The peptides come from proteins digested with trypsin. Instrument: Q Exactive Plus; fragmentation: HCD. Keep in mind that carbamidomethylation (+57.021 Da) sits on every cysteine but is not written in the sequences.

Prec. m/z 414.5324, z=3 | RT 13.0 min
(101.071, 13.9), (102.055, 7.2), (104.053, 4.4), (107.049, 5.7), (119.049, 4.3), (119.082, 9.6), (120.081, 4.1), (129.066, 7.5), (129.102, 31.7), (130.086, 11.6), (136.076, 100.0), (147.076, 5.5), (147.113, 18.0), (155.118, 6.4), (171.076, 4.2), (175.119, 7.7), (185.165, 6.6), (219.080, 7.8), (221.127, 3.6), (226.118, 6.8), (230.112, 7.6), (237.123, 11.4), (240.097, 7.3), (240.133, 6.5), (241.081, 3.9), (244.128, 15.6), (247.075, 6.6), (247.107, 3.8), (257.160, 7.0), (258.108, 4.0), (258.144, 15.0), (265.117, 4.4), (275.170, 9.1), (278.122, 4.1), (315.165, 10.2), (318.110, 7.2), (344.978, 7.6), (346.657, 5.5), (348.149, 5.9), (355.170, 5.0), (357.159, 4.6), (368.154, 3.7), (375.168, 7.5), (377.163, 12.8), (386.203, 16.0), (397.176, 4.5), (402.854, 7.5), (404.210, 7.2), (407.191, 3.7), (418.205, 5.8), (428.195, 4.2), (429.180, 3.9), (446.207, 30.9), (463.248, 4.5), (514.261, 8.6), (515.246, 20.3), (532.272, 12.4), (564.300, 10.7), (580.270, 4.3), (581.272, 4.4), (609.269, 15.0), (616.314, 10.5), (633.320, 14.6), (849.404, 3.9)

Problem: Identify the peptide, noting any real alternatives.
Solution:
1) KDMAYTQEQK, 0.99

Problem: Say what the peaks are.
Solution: 101.071 (imm Q), 102.055 (imm E), 104.053 (imm M), 129.102 (y1-H2O), 130.086 (y1-NH3), 136.076 (imm Y), 147.113 (y1), 219.080 (internal DM-CO), 226.118 (b2-H2O), 230.112 (internal TQ), 237.123 (internal YT-CO), 240.097 (internal QE-H2O), 244.128 (b2), 247.075 (internal DM), 247.107 (internal YT-H2O), 257.160 (y2-H2O), 258.108 (internal QE), 258.144 (y2-NH3), 265.117 (internal YT), 275.170 (y2), 318.110 (internal DMA), 346.657 (b6-H2O(2+)), 357.159 (b3-H2O), 375.168 (b3), 386.203 (y3-H2O), 404.210 (y3), 428.195 (b4-H2O), 429.180 (b4-NH3), 446.207 (b4), 514.261 (y4-H2O), 515.246 (y4-NH3), 532.272 (y4), 581.272 (a5), 609.269 (b5), 633.320 (y5), 849.404 (y7-H2O)

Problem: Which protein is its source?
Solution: coproporphyrinogen oxidase (AXG93_1615s1590, A0A176VWI0), residues 338 to 347.

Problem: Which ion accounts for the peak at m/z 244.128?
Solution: The peak at m/z 244.128 belongs to b2, i.e. the first 2 residues (KD), charge 1+.

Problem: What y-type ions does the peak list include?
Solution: y1, y2, y3, y4 and y5.

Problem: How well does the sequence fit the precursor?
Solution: The deviation from the calculated m/z of 414.5325 is -0.3 ppm.